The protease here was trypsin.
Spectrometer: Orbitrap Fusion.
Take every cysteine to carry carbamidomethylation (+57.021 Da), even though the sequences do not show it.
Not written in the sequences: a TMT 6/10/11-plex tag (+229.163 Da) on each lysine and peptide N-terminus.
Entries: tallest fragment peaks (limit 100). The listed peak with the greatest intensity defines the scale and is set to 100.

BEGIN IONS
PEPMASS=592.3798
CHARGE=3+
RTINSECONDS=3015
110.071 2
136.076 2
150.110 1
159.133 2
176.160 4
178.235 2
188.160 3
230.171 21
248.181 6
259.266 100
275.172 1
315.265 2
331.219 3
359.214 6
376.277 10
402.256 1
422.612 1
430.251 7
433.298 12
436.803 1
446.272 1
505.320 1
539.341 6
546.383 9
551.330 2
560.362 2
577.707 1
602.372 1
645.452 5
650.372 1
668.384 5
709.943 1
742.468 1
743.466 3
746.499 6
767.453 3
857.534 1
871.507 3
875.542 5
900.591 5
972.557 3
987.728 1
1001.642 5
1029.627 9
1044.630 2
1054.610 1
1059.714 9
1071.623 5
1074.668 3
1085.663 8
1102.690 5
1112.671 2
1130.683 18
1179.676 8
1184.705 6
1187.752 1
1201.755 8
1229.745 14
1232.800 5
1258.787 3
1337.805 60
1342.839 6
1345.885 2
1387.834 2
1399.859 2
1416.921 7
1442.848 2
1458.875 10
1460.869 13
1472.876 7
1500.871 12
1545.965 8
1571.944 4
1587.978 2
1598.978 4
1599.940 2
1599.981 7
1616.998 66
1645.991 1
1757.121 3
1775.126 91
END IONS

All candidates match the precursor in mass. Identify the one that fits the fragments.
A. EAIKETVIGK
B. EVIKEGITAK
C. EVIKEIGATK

A
Compare the matched b and y ions: 16 for A, 4 for B and 4 for C.

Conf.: 0.99
What each peak is:
1775.126 → prec
230.171 → cleaved tag
1130.683 → b6
1229.745 → b7
433.298 → y2
376.277 → y1
546.383 → y3
1201.755 → a7
430.251 → b2
1416.921 → y9
359.214 → b1
746.499 → y5
1342.839 → b8
1102.690 → a6
875.542 → y6
900.591 → b4
1232.800 → y7
645.452 → y4
331.219 → a1
1345.885 → y8
1399.859 → b9
1112.671 → b6-H2O
857.534 → y6-H2O
402.256 → a2